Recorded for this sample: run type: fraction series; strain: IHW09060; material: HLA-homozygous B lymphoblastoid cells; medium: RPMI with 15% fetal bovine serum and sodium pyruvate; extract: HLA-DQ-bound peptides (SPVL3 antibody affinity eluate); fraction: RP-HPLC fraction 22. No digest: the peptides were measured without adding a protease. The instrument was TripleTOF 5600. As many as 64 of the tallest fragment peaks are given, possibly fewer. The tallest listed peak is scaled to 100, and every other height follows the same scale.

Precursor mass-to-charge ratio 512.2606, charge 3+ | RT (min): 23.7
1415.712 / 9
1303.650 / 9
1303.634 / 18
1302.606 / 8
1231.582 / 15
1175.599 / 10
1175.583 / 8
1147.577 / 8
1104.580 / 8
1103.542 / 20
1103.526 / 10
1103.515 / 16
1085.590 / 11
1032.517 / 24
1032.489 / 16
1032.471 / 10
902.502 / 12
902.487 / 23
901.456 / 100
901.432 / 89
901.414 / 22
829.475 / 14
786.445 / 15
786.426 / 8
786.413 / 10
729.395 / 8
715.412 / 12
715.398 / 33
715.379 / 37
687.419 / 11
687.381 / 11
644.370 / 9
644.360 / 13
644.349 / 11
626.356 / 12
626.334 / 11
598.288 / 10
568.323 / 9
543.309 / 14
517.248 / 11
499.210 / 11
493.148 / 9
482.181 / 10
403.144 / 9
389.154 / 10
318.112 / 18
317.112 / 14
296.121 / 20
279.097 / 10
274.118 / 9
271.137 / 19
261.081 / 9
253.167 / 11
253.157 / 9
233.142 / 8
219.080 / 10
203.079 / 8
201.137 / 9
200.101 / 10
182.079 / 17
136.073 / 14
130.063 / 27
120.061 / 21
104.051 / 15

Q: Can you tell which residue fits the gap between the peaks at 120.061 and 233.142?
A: Observed difference: 113.081. Matching residue: leucine or isoleucine (L/I). Residue mass: 113.084.

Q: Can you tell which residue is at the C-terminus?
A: T, that is, threonine.

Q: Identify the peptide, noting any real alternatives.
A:
1. LRSWTAADMAAQIT 99%

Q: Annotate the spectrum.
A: b8 at 901.456; b6 at 715.398; y1 at 120.061; int AAQ at 271.137; int ADM at 318.112; b9 at 1032.489; imm(M) at 104.051; b4 at 543.309; a6 at 687.381; b5 at 644.349; b2-NH3 at 253.167; b5-H2O at 626.334; int AADM at 389.154; b10 at 1103.526; int MAA at 274.118; b13 at 1415.712; y2 at 233.142; b12 at 1302.606; b7 at 786.426

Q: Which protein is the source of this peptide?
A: HLA class I histocompatibility antigen, A alpha chain (HLA-A, P04439), residues 154 to 167; number of other genes with the same peptide: 1.